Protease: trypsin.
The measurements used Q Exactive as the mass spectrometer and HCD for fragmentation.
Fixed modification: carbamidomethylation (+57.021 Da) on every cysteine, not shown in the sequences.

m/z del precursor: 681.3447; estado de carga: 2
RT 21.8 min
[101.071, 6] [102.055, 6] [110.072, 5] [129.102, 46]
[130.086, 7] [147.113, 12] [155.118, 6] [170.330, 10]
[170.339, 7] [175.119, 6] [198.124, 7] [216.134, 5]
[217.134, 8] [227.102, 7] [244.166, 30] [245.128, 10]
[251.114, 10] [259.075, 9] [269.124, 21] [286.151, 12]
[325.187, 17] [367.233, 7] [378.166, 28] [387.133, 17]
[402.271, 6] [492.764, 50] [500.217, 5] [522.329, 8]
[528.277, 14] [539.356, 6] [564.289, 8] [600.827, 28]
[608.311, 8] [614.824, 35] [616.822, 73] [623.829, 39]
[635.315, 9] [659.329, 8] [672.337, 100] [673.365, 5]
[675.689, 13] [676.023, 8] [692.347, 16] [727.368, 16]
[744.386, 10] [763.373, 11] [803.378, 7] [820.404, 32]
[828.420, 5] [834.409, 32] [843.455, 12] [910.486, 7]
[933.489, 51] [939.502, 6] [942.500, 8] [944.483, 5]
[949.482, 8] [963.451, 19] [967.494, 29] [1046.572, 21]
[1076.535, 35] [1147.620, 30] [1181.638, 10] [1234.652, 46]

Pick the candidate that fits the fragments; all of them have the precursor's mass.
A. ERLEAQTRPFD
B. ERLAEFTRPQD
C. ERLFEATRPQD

A, ERLEAQTRPFD. The number of matched b and y ions is 13 for A, 6 for B and 5 for C.

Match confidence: firm, 99%
Interpreted peaks:
672.337	precursor-H2O++
616.822	y10++
492.764	b8++
614.824	b10++
1076.535	y9
834.409	y7
967.494	b8-NH3
378.166	y3
269.124	b2-NH3
963.451	y8
727.368	b6
528.277	b4
286.151	b2
763.373	y6
245.128	PF internal
635.315	y5
217.134	PF-CO internal
608.311	y10-NH3++
101.071	immonium Q
102.055	a1
828.420	b7